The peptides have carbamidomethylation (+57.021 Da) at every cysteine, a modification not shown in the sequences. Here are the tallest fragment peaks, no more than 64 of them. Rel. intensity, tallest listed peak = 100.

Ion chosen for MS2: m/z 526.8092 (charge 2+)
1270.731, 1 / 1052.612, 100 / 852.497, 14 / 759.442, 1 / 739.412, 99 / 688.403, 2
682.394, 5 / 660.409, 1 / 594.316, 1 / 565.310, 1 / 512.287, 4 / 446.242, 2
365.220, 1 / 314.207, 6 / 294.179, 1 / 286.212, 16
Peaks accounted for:
a2+	286.212
y2+	294.179
b2+	314.207
y3+	365.220
y4+	512.287
a6+	660.409
y6+	682.394
b6+	688.403
y7+	739.412
b7+	759.442
y8+	852.497
parent+	1052.612
Proposed peptides:
- K[Lactyl]IGGIFAFK (0.90)
PTMs: lactylation on K1; Elemental formula: C52H81N11O12; Calculated monoisotopic mass: 1051.6066 Da; Intensity explained: 98%; Bonds covered: 6 of 8; Residues the ladder does not order: G4-I5, F8-K9

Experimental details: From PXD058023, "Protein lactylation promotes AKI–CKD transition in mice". The specimen is from Mus musculus. Sample details: material: kidney. Digestion of the proteins employed trypsin. Instrument: timsTOF Pro. Charge deconvolution was applied to those fragments whose charge was readable.